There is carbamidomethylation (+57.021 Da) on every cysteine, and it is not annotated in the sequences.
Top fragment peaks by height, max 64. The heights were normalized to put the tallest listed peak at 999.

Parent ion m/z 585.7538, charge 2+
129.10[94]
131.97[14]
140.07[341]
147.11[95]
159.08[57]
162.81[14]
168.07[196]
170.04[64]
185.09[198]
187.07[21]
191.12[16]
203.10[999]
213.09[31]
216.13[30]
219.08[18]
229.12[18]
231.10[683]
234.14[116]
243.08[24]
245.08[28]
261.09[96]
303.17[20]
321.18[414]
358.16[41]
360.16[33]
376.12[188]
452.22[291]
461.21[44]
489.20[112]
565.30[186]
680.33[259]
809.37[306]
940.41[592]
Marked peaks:
147.11 y1
234.14 y2
321.18 y3
452.22 y4
565.30 y5
680.33 y6
809.37 y7
940.41 y8
231.10 b2
129.10 y1-H2O
216.13 y2-H2O
303.17 y3-H2O
213.09 b2-H2O
203.10 a2
219.08 internal MS
229.12 internal DL
243.08 internal EM-H2O
245.08 internal ED
261.09 internal EM
358.16 internal EDL
360.16 internal DLM
376.12 internal MED
489.20 internal MEDL
Top candidate: TEMEDLMSSK
How sure: secure, 99%
PTMs: none
Theoretical neutral mass: 1169.4944 Da
Protein's organism: Homo sapiens

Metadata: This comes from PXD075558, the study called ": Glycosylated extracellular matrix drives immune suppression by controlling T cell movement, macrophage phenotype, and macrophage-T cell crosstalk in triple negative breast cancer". The sample originates from Homo sapiens. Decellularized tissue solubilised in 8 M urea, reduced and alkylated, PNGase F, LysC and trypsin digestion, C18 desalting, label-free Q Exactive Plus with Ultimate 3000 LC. The enzyme used for digestion was trypsin.